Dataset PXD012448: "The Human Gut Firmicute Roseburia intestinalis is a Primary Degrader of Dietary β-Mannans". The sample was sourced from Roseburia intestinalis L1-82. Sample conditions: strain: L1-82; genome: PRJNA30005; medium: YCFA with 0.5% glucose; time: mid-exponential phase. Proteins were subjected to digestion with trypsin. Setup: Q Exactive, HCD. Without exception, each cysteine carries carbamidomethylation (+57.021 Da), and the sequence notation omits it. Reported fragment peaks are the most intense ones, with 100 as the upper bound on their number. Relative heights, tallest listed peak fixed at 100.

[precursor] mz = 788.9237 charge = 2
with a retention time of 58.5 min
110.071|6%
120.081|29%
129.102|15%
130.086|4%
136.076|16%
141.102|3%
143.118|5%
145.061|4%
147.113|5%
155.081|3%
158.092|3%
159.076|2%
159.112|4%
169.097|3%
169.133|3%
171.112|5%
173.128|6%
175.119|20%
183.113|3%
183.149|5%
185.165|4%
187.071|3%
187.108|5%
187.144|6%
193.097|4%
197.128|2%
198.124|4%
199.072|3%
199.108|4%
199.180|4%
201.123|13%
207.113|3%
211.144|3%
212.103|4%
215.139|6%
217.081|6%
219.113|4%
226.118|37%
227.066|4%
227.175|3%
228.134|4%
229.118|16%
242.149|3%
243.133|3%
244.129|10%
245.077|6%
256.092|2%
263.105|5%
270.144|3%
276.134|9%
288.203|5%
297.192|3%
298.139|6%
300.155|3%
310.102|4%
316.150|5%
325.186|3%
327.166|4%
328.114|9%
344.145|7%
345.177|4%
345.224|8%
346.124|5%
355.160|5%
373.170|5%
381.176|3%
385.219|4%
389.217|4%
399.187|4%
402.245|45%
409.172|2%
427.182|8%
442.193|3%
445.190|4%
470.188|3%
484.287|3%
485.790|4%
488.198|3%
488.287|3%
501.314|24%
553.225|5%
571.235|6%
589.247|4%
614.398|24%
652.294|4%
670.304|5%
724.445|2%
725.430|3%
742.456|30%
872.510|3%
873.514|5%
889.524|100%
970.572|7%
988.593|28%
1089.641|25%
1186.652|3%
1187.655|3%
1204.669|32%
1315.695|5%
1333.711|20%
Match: GSVEDTVFQLVGGIR (almost certain)
Monoisotopic mass: 1575.8257 Da; Precursor error: +4.5 ppm; Share of listed intensity explained: 76%; Protein: Inosine-5'-monophosphate dehydrogenase (guaB, C7GAD8); Position in protein: 421-435; Protein's organism: Roseburia intestinalis; Neutral mass: 1575.833 Da
Assignments: [(889.524, "y8"), (402.245, "y4"), (226.118, "b3-H2O"), (1204.669, "y11"), (742.456, "y7"), (120.081, "Imm-F"), (988.593, "y9"), (1089.641, "y10"), (614.398, "y6"), (501.314, "y5"), (175.119, "y1"), (1333.711, "y12"), (229.118, "int(VE)"), (201.123, "int(TV)"), (244.129, "b3"), (276.134, "int(FQ)"), (328.114, "int(EDT-H2O)"), (345.224, "y3"), (344.145, "int(VED)"), (571.235, "b6-H2O"), (245.077, "int(ED)"), (298.139, "int(SVE-H2O)"), (217.081, "int(DT)"), (173.128, "int(TV-CO)"), (143.118, "int(GI-CO)"), (355.160, "b4-H2O"), (316.150, "int(SVE)"), (670.304, "b7-H2O"), (187.108, "int(SV)"), (346.124, "int(EDT)"), (1315.695, "y12-H2O"), (288.203, "y2"), (171.112, "int(GI)"), (373.170, "b4"), (589.247, "b6"), (228.134, "int(GGI)"), (345.177, "a4"), (227.066, "int(ED-H2O)"), (159.112, "int(SV-CO)"), (389.217, "int(FQL)"), (385.219, "y4-NH3"), (145.061, "b2"), (445.190, "int(VEDT)"), (470.188, "b5-H2O"), (725.430, "y7-NH3"), (1187.655, "y11-H2O isotope"), (488.198, "b5"), (183.113, "int(TV-H2O)"), (242.149, "int(QL)"), (199.072, "int(DT-H2O)"), (158.092, "y1-NH3"), (484.287, "y5-NH3"), (488.287, "int(VFQL)"), (1186.652, "y11-H2O"), (169.097, "int(SV-H2O)")]